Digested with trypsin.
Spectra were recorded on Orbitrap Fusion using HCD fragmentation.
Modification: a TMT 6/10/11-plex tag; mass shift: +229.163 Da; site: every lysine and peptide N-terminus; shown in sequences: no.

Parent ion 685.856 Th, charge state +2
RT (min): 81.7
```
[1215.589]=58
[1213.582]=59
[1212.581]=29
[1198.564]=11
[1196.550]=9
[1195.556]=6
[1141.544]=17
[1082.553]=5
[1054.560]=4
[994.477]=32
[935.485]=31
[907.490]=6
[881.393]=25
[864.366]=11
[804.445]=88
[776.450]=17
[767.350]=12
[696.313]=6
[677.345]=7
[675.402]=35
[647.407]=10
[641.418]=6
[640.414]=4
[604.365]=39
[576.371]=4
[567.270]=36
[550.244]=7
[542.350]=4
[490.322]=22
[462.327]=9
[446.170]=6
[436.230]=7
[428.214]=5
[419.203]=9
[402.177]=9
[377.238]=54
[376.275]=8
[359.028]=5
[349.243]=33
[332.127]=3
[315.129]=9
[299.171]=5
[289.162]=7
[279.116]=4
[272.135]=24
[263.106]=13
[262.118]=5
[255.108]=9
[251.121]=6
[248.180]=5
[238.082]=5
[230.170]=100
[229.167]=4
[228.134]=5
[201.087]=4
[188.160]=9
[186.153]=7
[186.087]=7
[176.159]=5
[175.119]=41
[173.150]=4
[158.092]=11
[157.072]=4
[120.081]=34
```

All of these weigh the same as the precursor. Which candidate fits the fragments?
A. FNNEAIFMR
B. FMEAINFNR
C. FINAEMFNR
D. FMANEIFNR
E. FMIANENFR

FINAEMFNR, labeled C.

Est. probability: 99%
Interpreted peaks: 175.119 (y1 +R) | 289.162 (y2 +N) | 436.230 (y3 +F) | 567.270 (y4 +M) | 696.313 (y5 +E) | 767.350 (y6 +A) | 881.393 (y7 +N) | 994.477 (y8 +I) | 377.238 (b1 +F) | 490.322 (b2 +I) | 604.365 (b3 +N) | 675.402 (b4 +A) | 804.445 (b5 +E) | 935.485 (b6 +M) | 1082.553 (b7 +F) | 158.092 (y1-NH3) | 272.135 (y2-NH3) | 419.203 (y3-NH3) | 550.244 (y4-NH3) | 864.366 (y7-NH3) | 349.243 (a1) | 462.327 (a2) | 576.371 (a3) | 647.407 (a4) | 776.450 (a5) | 907.490 (a6) | 1054.560 (a7) | 677.345 (prec-NH3^2) | 186.087 (internal NA) | 201.087 (internal AE) | 228.134 (internal IN) | 251.121 (internal MF-CO) | 262.118 (internal FN) | 279.116 (internal MF) | 299.171 (internal INA) | 315.129 (internal NAE) | 332.127 (internal AEM) | 428.214 (internal INAE) | 446.170 (internal NAEM) | 120.081 (imm. F) | 230.170 (intact tag)